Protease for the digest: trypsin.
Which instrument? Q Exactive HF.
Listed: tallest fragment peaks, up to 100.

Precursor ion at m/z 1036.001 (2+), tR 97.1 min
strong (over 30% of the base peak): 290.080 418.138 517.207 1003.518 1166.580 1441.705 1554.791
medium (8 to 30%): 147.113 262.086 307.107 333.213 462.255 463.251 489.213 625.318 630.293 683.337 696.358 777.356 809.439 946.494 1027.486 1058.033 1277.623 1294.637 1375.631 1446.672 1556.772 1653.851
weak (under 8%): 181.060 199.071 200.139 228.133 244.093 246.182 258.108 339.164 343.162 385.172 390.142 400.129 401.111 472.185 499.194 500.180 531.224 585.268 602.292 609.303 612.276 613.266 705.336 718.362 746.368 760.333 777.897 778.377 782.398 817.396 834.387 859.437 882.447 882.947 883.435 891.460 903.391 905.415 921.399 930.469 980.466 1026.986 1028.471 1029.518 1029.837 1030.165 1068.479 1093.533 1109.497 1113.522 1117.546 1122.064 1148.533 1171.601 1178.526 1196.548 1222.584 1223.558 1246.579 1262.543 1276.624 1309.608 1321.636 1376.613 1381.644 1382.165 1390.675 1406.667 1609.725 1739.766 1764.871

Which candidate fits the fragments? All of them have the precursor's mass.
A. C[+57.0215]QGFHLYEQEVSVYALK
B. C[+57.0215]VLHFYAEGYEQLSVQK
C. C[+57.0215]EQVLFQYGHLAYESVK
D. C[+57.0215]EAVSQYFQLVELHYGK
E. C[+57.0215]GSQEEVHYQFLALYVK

(C)

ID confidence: near certain, 99%
Identified fragments: 147.113 [y1] | 200.139 [QV-CO internal] | 228.133 [QV internal] | 246.182 [y2] | 258.108 [EQ internal] | 262.086 [a2] | 290.080 [b2] | 333.213 [y3] | 390.142 [a3] | 400.129 [b3-H2O] | 401.111 [b3-NH3] | 418.138 [b3] | 462.255 [y4] | 489.213 [a4] | 499.194 [b4-H2O] | 500.180 [b4-NH3] | 517.207 [b4] | 602.292 [a5] | 612.276 [b5-H2O] | 613.266 [b5-NH3] | 625.318 [y5] | 630.293 [b5] | 696.358 [y6] | 760.333 [b6-NH3] | 777.356 [b6] | 777.897 [y13^2] | 809.439 [y7] | 882.447 [y15-H2O^2] | 882.947 [y15-NH3^2] | 891.460 [y15^2] | 905.415 [b7] | 946.494 [y8] | 1003.518 [y9] | 1026.986 [parent-H2O^2] | 1027.486 [parent-NH3^2] | 1068.479 [b8] | 1166.580 [y10] | 1262.543 [b10] | 1276.624 [y11-H2O] | 1277.623 [y11-NH3] | 1294.637 [y11] | 1375.631 [b11] | 1441.705 [y12] | 1446.672 [b12] | 1554.791 [y13] | 1609.725 [b13] | 1653.851 [y14] | 1764.871 [y15-NH3]